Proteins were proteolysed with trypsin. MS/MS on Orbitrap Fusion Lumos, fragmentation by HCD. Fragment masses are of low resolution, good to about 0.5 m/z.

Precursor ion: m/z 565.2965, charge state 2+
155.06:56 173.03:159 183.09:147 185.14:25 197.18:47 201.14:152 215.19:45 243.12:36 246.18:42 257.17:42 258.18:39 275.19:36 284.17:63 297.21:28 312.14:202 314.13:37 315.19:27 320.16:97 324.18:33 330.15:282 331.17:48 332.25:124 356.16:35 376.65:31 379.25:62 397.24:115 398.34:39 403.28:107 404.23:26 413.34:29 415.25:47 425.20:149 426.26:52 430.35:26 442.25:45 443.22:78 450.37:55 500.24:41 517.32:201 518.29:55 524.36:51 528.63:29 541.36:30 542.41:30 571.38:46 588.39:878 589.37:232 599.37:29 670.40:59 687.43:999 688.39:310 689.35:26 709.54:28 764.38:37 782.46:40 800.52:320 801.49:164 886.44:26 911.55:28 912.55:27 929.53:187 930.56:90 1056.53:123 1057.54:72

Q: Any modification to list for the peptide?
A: No.

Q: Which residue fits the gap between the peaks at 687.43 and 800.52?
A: Taking the difference yields 113.09, in agreement with leucine or isoleucine (L/I), residue mass 113.08.

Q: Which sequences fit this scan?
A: EAEIVANAGQK
Certainty: near certain, 99%
Not ruled out: none

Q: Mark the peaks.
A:
* 173.03 = a2
* 183.09 = b2-H2O
* 201.14 = b2
* 257.17 = y2-H2O
* 275.19 = y2
* 312.14 = b3-H2O
* 314.13 = y3-H2O
* 330.15 = b3
* 332.25 = y3
* 403.28 = y4
* 404.23 = y4+i
* 415.25 = a4
* 425.20 = b4-H2O
* 443.22 = b4
* 517.32 = y5
* 518.29 = y5+i
* 524.36 = b5-H2O
* 571.38 = y6-NH3
* 588.39 = y6
* 589.37 = y6+i
* 670.40 = y7-NH3
* 687.43 = y7
* 688.39 = y7+i
* 782.46 = y8-H2O
* 800.52 = y8
* 801.49 = y8+i
* 911.55 = y9-H2O
* 929.53 = y9
* 930.56 = y9+i